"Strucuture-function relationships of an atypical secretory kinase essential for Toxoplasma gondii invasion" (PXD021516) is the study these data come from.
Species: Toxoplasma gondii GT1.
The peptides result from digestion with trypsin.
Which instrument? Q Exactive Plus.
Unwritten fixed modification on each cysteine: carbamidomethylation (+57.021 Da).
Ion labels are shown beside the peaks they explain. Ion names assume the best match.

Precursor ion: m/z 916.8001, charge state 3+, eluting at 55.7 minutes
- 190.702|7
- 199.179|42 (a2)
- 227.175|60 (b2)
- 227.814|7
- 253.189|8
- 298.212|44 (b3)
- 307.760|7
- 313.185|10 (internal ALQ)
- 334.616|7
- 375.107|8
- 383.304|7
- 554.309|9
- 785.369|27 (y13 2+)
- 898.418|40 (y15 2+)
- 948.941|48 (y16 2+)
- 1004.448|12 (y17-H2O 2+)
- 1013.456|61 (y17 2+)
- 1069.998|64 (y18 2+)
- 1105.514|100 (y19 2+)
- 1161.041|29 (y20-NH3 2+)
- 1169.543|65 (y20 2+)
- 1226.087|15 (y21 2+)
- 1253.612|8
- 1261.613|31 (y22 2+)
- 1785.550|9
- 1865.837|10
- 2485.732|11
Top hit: LLALQAIETPEYREMEEQLSAASR
Confidence: 0.90
Modified residues: none
Calculated mass: 2747.3800 Da
Mass error: -0.6 ppm
Backbone bonds with an ion: 9 of 23
Precursor neutral mass: 2747.378 Da
Order not shown by the fragments: P10-E11, Y12-R24